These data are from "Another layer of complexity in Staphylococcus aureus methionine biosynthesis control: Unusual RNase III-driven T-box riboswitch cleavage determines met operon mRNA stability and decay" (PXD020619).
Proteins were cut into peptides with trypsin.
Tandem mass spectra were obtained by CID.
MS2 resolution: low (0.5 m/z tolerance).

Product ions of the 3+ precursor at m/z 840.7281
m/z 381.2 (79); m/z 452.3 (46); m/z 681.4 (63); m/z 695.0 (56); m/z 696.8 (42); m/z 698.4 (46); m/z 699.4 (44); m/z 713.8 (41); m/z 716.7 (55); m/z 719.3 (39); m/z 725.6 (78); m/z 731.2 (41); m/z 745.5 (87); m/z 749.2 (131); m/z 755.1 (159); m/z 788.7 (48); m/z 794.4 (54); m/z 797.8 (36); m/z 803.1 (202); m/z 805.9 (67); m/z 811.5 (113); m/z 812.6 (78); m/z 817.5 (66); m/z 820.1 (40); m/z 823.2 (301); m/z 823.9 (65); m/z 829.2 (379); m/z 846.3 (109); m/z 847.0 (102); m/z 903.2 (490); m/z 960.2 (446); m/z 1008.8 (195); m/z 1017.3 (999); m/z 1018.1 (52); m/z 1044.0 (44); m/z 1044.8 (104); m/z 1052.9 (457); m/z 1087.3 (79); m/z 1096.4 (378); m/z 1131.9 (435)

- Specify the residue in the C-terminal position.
  Lysine, K.

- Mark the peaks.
  695.0 y12++, 731.2 y20+++, 745.5 y13++, 755.1 y21+++, 803.1 y14++, 811.5 b8-H2O, 829.2 b8 or b16-H2O++, 846.3 y15++, 903.2 y16++ or b17++, 960.2 y17++, 1017.3 y18++, 1044.8 y9, 1052.9 y19++, 1096.4 y20++, 1131.9 y21++

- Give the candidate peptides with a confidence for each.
    EEASANNLSDTSQEAQEIQEAKK | 99%